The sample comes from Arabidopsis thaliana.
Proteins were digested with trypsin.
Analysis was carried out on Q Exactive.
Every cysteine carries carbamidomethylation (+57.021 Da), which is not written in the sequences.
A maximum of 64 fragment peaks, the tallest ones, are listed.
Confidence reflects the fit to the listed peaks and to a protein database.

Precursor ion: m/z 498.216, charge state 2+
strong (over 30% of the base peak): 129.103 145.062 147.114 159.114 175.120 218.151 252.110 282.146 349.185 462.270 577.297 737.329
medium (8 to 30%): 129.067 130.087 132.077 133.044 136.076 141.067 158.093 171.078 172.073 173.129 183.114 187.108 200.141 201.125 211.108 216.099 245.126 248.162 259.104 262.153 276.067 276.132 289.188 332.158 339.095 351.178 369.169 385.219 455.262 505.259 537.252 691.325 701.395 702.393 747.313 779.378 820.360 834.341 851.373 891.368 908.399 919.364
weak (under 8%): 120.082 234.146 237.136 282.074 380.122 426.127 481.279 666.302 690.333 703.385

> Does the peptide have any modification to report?
No reportable modification.

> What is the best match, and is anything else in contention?
1. SGNCDLSSR (99%)

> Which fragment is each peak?
133.044  imm C(cam)
145.062  b2
158.093  y1-17
172.073  internal GN
173.129  internal LS-28
175.120  y1
183.114  internal LS-18
201.125  internal LS
245.126  y2-17
259.104  b3
262.153  y2
276.067  internal CD
332.158  y3-17
349.185  y3
369.169  y6^2
462.270  y4
577.297  y5
737.329  y6
834.341  y7-17
851.373  y7
891.368  y8-17
908.399  y8

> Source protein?
(thale cress) hypothetical protein (AT9943_LOCUS14718, A0A7G2EZS6), residues 531 to 539; it is shared, with other genes numbering 4.

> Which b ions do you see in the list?
b2 and b3.

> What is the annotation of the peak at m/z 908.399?
m/z 908.399 = y8; the last 8 residues (GNCDLSSR), charge 1+.

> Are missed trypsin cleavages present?
No.